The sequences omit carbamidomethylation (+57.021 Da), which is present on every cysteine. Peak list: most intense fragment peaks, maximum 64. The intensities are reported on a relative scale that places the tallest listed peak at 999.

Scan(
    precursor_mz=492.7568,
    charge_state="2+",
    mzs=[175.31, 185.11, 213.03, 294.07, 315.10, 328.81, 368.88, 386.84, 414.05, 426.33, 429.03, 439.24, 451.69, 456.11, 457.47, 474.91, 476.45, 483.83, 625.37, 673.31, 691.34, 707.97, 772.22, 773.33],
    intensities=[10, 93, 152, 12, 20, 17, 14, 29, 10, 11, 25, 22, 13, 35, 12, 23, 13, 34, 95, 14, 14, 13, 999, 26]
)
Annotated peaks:
mz,ion
294.07,y2
625.37,y5
772.22,y6
386.84,y6^2
213.03,b2
429.03,b4-18
185.11,a2
483.83,p-18^2
773.33,y6 13C
Ranked matches:
1. LVFSDEFK [probable, 90%]
Formula: C47H69N9O14; Mass error: +2.7 ppm; Intensity explained: 86%; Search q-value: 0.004; Protein's organism: Serendipita vermifera; Stretches of unproven order: L1-V2, S4-E6, F7-K8

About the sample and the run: The sample analysed here came from Serendipita vermifera MAFF 305830. Protease used: trypsin. The fragment scans are low resolution (about ±0.5 m/z).